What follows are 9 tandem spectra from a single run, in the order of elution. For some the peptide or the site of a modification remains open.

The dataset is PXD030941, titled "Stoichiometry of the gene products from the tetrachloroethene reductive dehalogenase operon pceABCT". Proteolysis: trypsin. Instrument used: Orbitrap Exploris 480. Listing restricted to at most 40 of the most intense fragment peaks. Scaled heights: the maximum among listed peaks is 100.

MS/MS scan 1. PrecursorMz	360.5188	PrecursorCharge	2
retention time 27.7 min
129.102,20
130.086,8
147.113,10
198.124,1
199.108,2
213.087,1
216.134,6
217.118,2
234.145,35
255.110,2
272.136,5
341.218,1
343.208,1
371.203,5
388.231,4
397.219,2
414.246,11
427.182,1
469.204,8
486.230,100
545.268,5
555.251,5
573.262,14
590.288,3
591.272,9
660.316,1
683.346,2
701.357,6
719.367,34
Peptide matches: no reliable match

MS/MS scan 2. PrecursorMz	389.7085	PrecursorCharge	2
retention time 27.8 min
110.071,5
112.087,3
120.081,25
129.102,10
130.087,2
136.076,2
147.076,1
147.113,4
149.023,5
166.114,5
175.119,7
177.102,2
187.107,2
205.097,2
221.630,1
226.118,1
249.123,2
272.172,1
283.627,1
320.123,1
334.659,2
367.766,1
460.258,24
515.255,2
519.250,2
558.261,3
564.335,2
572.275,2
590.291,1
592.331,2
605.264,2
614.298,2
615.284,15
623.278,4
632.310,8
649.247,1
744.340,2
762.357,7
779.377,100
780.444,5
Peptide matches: no peptide assigned

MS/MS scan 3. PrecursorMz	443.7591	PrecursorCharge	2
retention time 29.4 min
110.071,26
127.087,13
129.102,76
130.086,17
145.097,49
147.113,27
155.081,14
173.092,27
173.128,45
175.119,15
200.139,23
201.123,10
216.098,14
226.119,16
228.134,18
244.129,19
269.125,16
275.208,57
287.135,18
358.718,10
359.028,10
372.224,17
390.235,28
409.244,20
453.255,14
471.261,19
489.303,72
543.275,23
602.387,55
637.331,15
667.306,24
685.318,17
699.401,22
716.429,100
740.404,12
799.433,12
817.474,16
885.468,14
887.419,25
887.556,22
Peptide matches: unassigned

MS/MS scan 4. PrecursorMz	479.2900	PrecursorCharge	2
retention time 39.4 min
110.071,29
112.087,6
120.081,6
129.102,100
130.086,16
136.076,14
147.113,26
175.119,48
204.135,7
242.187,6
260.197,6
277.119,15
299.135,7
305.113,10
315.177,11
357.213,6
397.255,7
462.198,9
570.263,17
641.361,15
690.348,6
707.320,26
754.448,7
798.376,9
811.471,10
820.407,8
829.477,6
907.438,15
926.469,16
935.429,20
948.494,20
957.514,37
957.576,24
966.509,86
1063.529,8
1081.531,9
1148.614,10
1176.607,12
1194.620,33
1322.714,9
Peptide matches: {"IIREELGK": "weak, 60%"}
Fragment assignments:
mz,ion
147.113,y1
204.135,y2
641.361,b5
754.448,b6
811.471,b7
129.102,y1-H2O
130.086,y1-NH3
957.576,parent
112.087,R-NH3 immonium

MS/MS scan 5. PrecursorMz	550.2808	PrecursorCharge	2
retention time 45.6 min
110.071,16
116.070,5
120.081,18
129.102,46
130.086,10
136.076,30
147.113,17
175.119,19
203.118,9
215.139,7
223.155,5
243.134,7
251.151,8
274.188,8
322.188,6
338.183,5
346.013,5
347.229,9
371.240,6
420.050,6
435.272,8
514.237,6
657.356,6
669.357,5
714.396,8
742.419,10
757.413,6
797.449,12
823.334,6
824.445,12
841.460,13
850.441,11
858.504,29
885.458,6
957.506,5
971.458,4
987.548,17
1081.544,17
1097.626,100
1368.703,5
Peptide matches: unidentified

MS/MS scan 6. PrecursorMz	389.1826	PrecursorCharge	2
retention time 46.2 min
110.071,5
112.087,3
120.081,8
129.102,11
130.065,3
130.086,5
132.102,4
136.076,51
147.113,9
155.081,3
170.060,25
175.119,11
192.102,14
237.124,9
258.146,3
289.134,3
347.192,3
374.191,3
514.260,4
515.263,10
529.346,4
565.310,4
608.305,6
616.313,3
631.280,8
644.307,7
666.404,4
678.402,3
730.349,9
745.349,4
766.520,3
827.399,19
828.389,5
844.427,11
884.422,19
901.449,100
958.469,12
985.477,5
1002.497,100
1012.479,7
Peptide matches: unknown

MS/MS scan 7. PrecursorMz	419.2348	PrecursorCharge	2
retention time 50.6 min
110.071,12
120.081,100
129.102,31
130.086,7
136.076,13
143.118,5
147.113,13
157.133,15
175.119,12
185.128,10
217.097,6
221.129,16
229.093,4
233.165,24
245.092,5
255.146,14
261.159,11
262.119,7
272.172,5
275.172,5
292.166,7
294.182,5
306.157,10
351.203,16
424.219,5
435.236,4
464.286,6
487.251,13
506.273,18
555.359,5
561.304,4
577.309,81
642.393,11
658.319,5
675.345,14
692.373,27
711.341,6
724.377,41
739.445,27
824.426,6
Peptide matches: {"IFAAYPR": "strong, 95%"}
Fragment assignments:
mz,ion
175.119,y1
272.172,y2
435.236,y3
506.273,y4
577.309,y5
724.377,y6
261.159,b2
255.146,y2-NH3
233.165,a2
120.081,F immonium
136.076,Y immonium
Likely co-fragmented peptide: TFAIISHPDAGK [z=3] - y1 147.113, y3 275.172, y5 487.251, y7 711.341, y8 824.426

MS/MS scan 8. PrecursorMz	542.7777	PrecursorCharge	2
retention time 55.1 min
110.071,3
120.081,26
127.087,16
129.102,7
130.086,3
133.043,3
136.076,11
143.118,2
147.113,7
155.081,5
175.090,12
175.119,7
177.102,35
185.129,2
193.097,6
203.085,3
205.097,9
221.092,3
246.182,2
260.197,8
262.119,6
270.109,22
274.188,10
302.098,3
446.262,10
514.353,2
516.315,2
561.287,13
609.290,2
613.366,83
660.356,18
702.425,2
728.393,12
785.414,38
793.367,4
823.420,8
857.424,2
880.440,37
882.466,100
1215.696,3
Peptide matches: {"AMPGDPLEVR": "very strong, 99%"}
Fragment assignments:
mz,ion
175.119,y1
274.188,y2
516.315,y4
613.366,y5
728.393,y6
785.414,y7
882.466,y8
203.085,b2
175.090,a2
127.087,internal PG-CO
155.081,internal PG
270.109,internal PGD
609.290,internal PGDPLE
Likely co-fragmented peptide: GFGYVDGELK [z=2] - y1 147.113, b2 205.097, y2 260.197, b3 262.119, y4 446.262, y5 561.287, y6 660.356, y7 823.420, y8 880.440

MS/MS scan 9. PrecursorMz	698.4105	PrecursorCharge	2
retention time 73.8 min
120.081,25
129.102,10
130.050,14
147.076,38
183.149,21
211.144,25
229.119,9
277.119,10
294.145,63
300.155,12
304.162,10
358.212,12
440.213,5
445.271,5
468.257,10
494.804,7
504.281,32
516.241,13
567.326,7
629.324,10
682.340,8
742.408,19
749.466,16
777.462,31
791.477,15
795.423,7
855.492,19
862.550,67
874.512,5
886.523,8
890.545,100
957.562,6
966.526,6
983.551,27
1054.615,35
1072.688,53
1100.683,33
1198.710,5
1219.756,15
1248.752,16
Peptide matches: {"LDLPAGVDIEIKL": "moderate, 80%"}
Fragment assignments:
mz,ion
886.523,y8
957.562,y9
1054.615,y10
229.119,b2